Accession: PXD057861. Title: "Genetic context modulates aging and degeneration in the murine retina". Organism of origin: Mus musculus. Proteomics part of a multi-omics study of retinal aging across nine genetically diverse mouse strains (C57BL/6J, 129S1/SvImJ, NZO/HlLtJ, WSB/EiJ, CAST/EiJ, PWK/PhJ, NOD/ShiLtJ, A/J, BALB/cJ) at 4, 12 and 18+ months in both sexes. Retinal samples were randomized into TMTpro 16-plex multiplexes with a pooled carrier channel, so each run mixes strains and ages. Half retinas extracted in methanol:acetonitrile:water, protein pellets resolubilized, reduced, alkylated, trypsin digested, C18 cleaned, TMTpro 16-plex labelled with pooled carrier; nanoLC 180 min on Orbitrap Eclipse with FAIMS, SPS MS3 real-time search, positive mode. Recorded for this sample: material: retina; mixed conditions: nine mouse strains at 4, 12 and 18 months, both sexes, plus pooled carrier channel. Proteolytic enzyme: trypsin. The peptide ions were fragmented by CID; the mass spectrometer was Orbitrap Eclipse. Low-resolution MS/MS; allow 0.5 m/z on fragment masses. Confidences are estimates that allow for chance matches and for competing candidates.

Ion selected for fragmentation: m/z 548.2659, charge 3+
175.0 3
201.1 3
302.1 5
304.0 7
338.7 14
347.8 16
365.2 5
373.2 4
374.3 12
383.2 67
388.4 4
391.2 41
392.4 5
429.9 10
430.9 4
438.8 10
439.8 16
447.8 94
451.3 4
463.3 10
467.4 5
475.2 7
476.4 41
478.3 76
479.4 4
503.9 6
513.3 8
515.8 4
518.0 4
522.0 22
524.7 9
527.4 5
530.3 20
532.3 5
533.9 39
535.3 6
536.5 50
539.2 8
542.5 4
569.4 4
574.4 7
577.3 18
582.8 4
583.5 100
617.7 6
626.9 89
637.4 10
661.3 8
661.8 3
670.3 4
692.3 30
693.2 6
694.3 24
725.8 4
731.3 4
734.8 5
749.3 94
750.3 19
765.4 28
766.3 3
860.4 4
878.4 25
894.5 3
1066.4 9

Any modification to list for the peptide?
Yes. Reportable: a TMTpro tag on the N-terminus.

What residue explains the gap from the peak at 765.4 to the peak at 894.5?
Taking the difference yields 129.1, in agreement with glutamate (E), residue mass 129.0.

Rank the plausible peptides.
* (+304.21)-SASSGAEGDVSSER (prob. 99%)

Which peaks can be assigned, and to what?
175.0 = y1 | 304.0 = y2 | 391.2 = y3 | 478.3 = y4 | 577.3 = y5 | 692.3 = y6 | 749.3 = y7 | 878.4 = y8 | 439.8 = y8^2+ | 475.2 = y9^2+ | 503.9 = y10^2+ | 463.3 = b2 | 637.4 = b4 | 694.3 = b5 | 347.8 = b5^2+ | 765.4 = b6 | 383.2 = b6^2+ | 894.5 = b7 | 447.8 = b7^2+ | 476.4 = b8^2+ | 1066.4 = b9 | 533.9 = b9^2+ | 583.5 = b10^2+ | 626.9 = b11^2+ | 670.3 = b12^2+ | 734.8 = b13^2+ | 373.2 = y3-H2O | 731.3 = y7-H2O | 860.4 = y8-H2O | 532.3 = b3-H2O | 438.8 = b7-H2O^2+ | 524.7 = b9-H2O^2+ | 574.4 = b10-H2O^2+ | 661.3 = b12-H2O^2+ | 725.8 = b13-H2O^2+ | 479.4 = y4 isotope | 693.2 = y6 isotope | 750.3 = y7 isotope | 766.3 = b6 isotope

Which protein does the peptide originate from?
D-aminoacyl-tRNA deacylase 1 (Dtd1, Q9DD18), residues 194 to 207.

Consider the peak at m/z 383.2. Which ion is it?
The identity of the m/z 383.2 peak is b6^2+: the first 6 residues (SASSGA), charge 2+.

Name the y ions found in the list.
y1, y2, y3, y4, y5, y6, y7, y8, y9 and y10.